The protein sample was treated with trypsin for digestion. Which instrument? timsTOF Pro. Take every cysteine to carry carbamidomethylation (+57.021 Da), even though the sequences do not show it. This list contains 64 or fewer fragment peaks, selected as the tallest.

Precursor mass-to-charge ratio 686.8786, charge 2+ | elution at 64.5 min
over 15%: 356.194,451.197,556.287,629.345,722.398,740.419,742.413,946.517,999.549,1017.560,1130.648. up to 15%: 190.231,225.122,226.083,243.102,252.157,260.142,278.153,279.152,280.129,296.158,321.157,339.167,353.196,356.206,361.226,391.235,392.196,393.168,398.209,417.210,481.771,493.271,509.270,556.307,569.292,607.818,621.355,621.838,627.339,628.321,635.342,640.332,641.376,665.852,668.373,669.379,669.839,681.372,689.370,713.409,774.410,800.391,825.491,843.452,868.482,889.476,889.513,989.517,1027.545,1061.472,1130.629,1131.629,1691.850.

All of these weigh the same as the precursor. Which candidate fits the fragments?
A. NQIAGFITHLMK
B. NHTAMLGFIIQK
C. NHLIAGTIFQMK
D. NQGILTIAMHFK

Choose A, NQIAGFITHLMK.

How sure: firm
Explained peaks:
- y_9, 1017.56
- y_8, 946.52
- y_5, 629.35
- y_10, 1130.65
- y_9-18, 999.55
- b_3, 356.19
- b_3-17, 339.17
- b_2-17, 226.08
- y_2, 278.15
- y_3, 391.24
- y_7, 889.51
- y_2-18, 260.14